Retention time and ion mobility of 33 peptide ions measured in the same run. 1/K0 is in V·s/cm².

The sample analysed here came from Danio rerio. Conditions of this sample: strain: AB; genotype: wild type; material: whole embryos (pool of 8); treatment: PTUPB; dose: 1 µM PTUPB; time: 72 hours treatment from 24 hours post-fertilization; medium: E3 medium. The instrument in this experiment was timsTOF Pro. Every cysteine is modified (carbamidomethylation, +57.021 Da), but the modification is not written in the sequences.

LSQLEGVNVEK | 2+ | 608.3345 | 47.9 min | 0.871
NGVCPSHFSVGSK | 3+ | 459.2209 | 26.4 min | 0.739
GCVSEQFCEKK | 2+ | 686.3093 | 22.0 min | 0.958
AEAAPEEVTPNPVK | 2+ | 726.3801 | 41.1 min | 0.958
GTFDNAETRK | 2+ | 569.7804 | 18.7 min | 0.855
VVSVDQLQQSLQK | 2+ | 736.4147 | 55.2 min | 0.985
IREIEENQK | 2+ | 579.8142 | 18.8 min | 0.866
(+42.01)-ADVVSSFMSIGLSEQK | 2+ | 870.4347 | 67.0 min | 1.145
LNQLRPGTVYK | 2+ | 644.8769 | 26.9 min | 0.928
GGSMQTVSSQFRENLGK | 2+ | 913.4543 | 62.6 min | 1.099
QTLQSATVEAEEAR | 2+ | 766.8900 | 42.6 min | 0.943
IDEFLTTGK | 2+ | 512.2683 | 33.1 min | 0.827
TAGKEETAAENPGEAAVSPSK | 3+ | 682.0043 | 22.8 min | 0.818
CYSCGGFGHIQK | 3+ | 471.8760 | 25.8 min | 0.773
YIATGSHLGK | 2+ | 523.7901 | 21.9 min | 0.876
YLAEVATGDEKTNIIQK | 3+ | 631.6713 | 63.1 min | 0.846
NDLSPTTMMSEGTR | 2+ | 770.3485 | 51.7 min | 0.973
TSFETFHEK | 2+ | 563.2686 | 25.5 min | 0.854
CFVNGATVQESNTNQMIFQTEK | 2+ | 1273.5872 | 56.2 min | 1.258
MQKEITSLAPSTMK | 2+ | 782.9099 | 64.6 min | 1.038
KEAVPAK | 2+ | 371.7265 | 2.1 min | 0.709
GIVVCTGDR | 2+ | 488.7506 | 25.1 min | 0.801
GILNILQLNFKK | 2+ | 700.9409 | 68.7 min | 1.003
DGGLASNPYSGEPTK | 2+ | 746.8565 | 38.8 min | 0.967
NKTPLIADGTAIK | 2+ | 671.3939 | 30.7 min | 0.923
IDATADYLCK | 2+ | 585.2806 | 47.3 min | 0.862
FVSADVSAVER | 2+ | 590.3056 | 50.1 min | 0.859
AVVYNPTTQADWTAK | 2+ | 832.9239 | 53.5 min | 1.019
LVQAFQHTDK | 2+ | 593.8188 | 23.7 min | 0.912
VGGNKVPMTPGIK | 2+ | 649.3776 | 28.0 min | 0.926
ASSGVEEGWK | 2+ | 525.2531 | 24.4 min | 0.792
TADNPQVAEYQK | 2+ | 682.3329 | 22.6 min | 0.909
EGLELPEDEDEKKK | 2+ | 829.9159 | 27.0 min | 1.012